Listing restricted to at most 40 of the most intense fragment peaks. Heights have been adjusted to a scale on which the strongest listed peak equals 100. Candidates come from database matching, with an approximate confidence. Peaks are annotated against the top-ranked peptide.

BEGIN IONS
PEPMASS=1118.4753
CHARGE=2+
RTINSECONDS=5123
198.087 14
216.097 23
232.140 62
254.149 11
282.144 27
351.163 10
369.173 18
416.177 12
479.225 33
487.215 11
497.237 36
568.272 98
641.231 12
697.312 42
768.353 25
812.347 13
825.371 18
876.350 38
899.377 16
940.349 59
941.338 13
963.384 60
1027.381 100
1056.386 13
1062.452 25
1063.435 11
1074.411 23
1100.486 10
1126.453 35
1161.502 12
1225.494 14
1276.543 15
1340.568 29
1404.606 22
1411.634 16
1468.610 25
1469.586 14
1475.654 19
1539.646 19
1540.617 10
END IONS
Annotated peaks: y9 = 1027.381; b6 = 568.272; y2 = 232.140; y9-CH4SO = 963.384; y8 = 940.349; b7 = 697.312; y8-CH4SO = 876.350; b5 = 497.237; y10 = 1126.453; b5-H2O = 479.225; y12 = 1340.568; b3 = 282.144; y10-CH4SO = 1062.452; b8 = 768.353; y14 = 1468.610; int. SQ = 216.097; y14-CH4SO = 1404.606; y15 = 1539.646; b9 = 825.371; b4 = 369.173; y12-CH4SO = 1276.543; int. SQ-H2O = 198.087; int. SQAE = 416.177; y5 = 641.231; a3 = 254.149; b4-H2O = 351.163
Top candidate: (-17.03)-QAVSQAEAGADVVSPSDM(+15.99)M(+15.99)DGR (99%)
Modifications: cyclisation to pyroglutamate on the N-terminus, oxidation on M18 and oxidation on M19 | Molecular formula: C88H142N26O38S2 | Precursor neutral mass: 2234.936 Da

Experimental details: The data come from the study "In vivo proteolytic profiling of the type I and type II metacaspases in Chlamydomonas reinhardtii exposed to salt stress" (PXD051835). Biological source: Chlamydomonas reinhardtii. Experimental condition: material: cells; extract: N-terminal peptides enriched by strong cation exchange; mix: wild type (light label) and metacaspase mutant (heavy label). Cleaved with trypsin. For these measurements the instrument was Q Exactive HF and fragmentation was done by HCD.